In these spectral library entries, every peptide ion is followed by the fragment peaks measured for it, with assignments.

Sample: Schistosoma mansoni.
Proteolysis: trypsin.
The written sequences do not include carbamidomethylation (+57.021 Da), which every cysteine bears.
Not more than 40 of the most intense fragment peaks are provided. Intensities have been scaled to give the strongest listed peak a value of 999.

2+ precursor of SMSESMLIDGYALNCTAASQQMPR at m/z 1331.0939
219.08 69 b2
255.14 30 y2-NH3
272.17 191 y2
303.50 46
304.11 43 int. SES
395.21 51
395.24 42
403.21 78 y3
417.15 36 b4-H2O
435.16 31 b4
486.17 84
504.18 46 b5-H2O
520.24 32
531.27 42 y4
617.21 116
617.26 36
635.22 45 b6-H2O
659.33 35 y5
746.36 295 y6
748.30 62 b7-H2O
817.40 122 y7
888.43 157 y8
989.49 115 y9
1027.51 42
1149.52 223 y10
1211.90 35
1260.17 32
1263.56 601 y11
1376.64 458 y12
1447.67 661 y13
1580.63 50
1580.81 200
1581.08 165
1610.74 207 y14
1667.76 682 y15
1765.75 39 y16-NH3
1782.79 999 y16
1894.87 270
1895.85 195
2007.93 115
Certainty: 99%

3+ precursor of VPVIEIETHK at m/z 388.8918
84.04 157 Imm-E-H2O
84.08 184 Imm-K-NH3
86.10 999 Imm-L/I
97.37 39
102.06 205 Imm-E
110.07 259 Imm-H
120.08 120
129.10 127 y1-H2O
130.09 62 y1-NH3
147.11 89 y1
169.13 525 a2
175.12 181
185.16 196 int. VI-CO
197.13 467 b2
201.12 42
213.16 57 int. VI
215.14 68 int. IE-CO
239.11 112 int. TH
243.13 70 int. IE
266.16 87 y2-H2O
272.17 277
284.17 114 y2
296.20 48 b3
310.21 102 int. PVI
350.15 46 int. ETH-H2O
368.16 36 int. ETH
385.22 174 y3
411.26 31
439.26 242 int. PVIE
478.24 33
496.25 137 y4-H2O
514.26 174 y4
564.32 61
621.26 30
627.35 186 y5
738.37 83 y6-H2O
756.39 230 y6
851.46 50 y7-H2O
869.47 365 y7
968.54 65 y8
Certainty: 99%

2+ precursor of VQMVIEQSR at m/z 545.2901
84.04 54 Imm-E-H2O
84.08 63
86.10 241 Imm-L/I
97.33 18
97.33 24
101.07 25 Imm-Q
102.06 30 Imm-E
104.05 35 Imm-M
110.07 44
117.10 195
120.08 23
129.10 82
130.09 30
136.08 30
147.11 46
159.11 33
175.12 72 y1
194.08 49
197.13 17
200.14 17 a2
201.12 169
203.12 46
207.11 24
211.11 136 b2-NH3
215.14 36 int. IE-CO
228.13 362 b2
243.13 27 int. IE
342.15 19 b3-NH3
359.18 77 b3
390.21 74 y3
461.23 45
519.25 116 y4
591.29 33
632.34 416 y5
698.39 40
731.41 378 y6
747.39 23
862.45 999 y7
973.48 113 y8-NH3
990.50 20 y8
Certainty: 99%